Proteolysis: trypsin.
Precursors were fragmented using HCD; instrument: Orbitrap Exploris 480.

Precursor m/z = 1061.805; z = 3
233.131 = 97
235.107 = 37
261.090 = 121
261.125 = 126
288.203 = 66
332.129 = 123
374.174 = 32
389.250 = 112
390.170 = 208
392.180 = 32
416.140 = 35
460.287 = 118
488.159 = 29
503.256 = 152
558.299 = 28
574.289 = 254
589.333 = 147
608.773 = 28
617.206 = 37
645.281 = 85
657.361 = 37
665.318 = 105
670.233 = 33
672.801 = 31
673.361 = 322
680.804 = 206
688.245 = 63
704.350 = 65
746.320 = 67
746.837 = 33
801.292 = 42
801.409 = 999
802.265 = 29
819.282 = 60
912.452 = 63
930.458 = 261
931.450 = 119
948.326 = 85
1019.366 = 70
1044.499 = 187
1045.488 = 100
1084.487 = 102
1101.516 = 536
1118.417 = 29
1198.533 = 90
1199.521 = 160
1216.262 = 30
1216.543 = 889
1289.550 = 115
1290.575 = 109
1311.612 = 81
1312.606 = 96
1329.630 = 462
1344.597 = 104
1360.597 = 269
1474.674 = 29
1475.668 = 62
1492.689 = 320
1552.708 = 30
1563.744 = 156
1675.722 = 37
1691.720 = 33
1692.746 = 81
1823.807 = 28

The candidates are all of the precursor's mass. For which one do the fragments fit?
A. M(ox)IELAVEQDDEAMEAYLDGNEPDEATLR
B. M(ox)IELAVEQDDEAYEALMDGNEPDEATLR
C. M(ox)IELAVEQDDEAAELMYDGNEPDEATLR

A, M(ox)IELAVEQDDEAMEAYLDGNEPDEATLR.

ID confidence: very strong
Marked peaks: y2 (288.20); y3 (389.25); y4 (460.29); y5 (589.33); y6 (704.35); y7 (801.41); y9 (1044.50); y10 (1101.52); y11 (1216.54); y11^2 (608.77); y12 (1329.63); y12^2 (665.32); y13 (1492.69); y13^2 (746.84); y14 (1563.74); y15 (1692.75); y16 (1823.81); b2 (261.13); b3 (390.17); b4 (503.26); b5 (574.29); b6 (673.36); b8 (930.46); b9 (1045.49); b11 (1289.55); b12 (1360.60); b15 (1691.72); y10-NH3 (1084.49); y11-H2O (1198.53); y11-NH3 (1199.52); y12-H2O (1311.61); y12-NH3 (1312.61); y13-H2O (1474.67); y13-NH3 (1475.67); y15-NH3 (1675.72); b8-H2O (912.45); a2 (233.13); int(AY) (235.11); int(ME) (261.09); int(EAM) (332.13); int(YLD) (392.18); int(DGNE) (416.14); int(EQDD) (488.16)